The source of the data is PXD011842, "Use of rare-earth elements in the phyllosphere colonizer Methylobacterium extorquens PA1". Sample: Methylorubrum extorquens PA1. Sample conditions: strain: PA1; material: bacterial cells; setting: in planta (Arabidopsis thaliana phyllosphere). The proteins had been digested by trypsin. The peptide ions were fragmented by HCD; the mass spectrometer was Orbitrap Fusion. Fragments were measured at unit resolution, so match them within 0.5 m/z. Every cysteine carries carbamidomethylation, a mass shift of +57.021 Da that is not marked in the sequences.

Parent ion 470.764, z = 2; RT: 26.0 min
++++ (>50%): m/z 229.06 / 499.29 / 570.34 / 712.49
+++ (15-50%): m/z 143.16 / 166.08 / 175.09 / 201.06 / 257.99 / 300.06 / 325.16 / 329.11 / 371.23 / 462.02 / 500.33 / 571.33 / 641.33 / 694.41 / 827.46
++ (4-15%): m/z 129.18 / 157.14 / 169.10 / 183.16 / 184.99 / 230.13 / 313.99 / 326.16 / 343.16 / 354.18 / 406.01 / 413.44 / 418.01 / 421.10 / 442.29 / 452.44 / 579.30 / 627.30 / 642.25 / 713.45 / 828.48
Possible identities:
1) IDAAAGAPVR (high)
Theoretical neutral mass: 939.5138 Da | Matched intensity: 76% | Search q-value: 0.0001 | Order not fixed by the main ion series: A7-V9
Explained peaks: 175.09 y1, 442.29 y4, 499.29 y5, 570.34 y6, 641.33 y7, 712.49 y8, 827.46 y9, 229.06 b2, 300.06 b3, 157.14 y1-H2O, 694.41 y8-H2O, 201.06 a2, 343.16 a4, 354.18 y3-NH3 or b4-NH3, 371.23 y3 or b4, 462.02 p-H2O²⁺, 500.33 y5 isotope, 571.33 y6 isotope, 642.25 y7 isotope, 713.45 y8 isotope, 828.48 y9 isotope